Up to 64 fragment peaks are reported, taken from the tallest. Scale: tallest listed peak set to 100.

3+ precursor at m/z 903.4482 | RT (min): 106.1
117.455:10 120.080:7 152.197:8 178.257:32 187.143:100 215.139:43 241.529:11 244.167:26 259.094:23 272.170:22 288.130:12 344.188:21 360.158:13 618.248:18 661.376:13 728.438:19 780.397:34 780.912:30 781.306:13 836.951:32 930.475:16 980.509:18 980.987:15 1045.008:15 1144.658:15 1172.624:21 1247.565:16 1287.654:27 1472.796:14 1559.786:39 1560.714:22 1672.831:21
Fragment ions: [(120.080, "imm(F)"), (187.143, "a2"), (215.139, "b2"), (244.167, "y2"), (259.094, "int. EE"), (344.188, "b3"), (728.438, "y6"), (780.397, "y14^2+"), (836.951, "y15^2+"), (980.509, "y17^2+"), (1045.008, "y18^2+"), (1287.654, "y11"), (1559.786, "y14")]
Best match: TIEEFETWLSNADTETLKLENPK
Reliability: 90%
Formula: C120H186N28O43; Precursor error: -0.0 ppm; Explained intensity: 56%; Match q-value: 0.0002

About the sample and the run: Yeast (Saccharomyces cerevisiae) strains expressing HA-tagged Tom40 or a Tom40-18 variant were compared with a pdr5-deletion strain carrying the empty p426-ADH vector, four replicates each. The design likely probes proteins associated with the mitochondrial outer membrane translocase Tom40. The protease here was trypsin. Fragmentation mode: HCD.